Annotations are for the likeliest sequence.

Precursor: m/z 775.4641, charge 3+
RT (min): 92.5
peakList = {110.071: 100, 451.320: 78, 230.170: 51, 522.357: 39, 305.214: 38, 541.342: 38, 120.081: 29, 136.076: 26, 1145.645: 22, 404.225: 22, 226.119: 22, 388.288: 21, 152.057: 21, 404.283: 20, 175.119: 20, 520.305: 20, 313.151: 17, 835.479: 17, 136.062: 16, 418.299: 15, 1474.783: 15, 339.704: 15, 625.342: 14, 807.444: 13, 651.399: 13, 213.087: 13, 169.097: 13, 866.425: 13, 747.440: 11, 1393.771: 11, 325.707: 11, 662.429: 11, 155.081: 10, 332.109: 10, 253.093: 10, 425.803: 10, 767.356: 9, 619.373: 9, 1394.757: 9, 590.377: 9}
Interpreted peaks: 175.119 = y1 +R | 625.342 = y6 | 835.479 = y8 +PI | 1145.645 = y12 | 1474.783 = y15 +PTM | 418.299 = b1 +(tmtpro)-L | 425.803 = b2²⁺ +K(tmtpro) | 590.377 = b5²⁺ +PTM | 305.214 = tag ion
Peptide call: (tmtpro)-LK(tmtpro)PTMPAAAPIPQPAGR
Certainty: very likely
Mods: a TMTpro tag on the N-terminus and a TMTpro tag on K2
Precursor error: +0.4 ppm
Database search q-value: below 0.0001
From protein: VPS9 domain-containing protein 1 (VPS9D1, Q9Y2B5)
Position in protein: 94-110
Protein's organism: Homo sapiens
Observed mass: 2323.370 Da
Residues whose order the peaks leave open: P3-M5, P6-A9, P10-I11, P12-G16

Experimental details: The sample originates from Homo sapiens. The digesting enzyme was trypsin. The fragmentation method was HCD, and the measurements were made on Orbitrap Exploris 480.